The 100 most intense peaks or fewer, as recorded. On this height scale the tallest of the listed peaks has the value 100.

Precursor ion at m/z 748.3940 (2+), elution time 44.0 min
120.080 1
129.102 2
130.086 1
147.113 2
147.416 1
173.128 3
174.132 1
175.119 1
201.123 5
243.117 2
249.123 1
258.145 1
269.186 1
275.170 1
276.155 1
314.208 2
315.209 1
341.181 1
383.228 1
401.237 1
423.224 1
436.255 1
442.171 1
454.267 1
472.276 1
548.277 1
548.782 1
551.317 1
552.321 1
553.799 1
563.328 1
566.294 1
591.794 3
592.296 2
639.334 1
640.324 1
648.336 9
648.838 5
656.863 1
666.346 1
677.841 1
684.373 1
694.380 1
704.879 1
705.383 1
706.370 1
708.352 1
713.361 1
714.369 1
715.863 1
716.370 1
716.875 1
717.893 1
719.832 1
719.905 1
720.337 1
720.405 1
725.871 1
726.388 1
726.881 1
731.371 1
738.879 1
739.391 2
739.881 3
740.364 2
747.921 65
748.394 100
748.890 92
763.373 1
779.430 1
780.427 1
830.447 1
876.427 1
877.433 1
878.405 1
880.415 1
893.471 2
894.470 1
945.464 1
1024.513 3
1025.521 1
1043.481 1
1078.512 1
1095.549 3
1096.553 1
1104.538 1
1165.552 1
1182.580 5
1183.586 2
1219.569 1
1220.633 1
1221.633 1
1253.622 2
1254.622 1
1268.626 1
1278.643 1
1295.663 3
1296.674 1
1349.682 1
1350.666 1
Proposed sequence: SILSAMNLDKFEK (confidence 0.99)
Formula: C66H110N16O21S; Calculated monoisotopic mass: 1494.7752 Da; Intensity explained: 75%; Precursor neutral mass: 1494.773 Da; Order not fixed by the main ion series: none
Identified fragments:
120.080  immonium F
129.102  y1-H2O
130.086  y1-NH3
147.113  y1
173.128  a2
174.132  a2 isotope
201.123  b2
258.145  y2-H2O
276.155  y2
314.208  b3
315.209  b3 isotope
383.228  b4-H2O
401.237  b4
423.224  y3
454.267  b5-H2O
472.276  b5
548.277  y9^2
548.782  y9^2 isotope
551.317  y4
552.321  y4 isotope
591.794  y10^2
592.296  y10^2 isotope
639.334  y11-H2O^2
648.336  y11^2
648.838  y11^2 isotope
666.346  y5
704.879  y12^2
705.383  y12^2 isotope
739.391  p-H2O^2
739.881  p-NH3^2
748.394  p^2
748.890  p^2 isotope
779.430  y6
780.427  y6 isotope
830.447  b8
893.471  y7
894.470  y7 isotope
945.464  b9
1024.513  y8
1025.521  y8 isotope
1095.549  y9
1096.553  y9 isotope
1165.552  y10-NH3
1182.580  y10
1183.586  y10 isotope
1220.633  b11
1221.633  b11 isotope
1278.643  y11-NH3
1295.663  y11
1296.674  y11 isotope
1349.682  b12

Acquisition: Sample conditions: run type: standard. Fragmentation was done with HCD. The sample consists of synthetic peptides.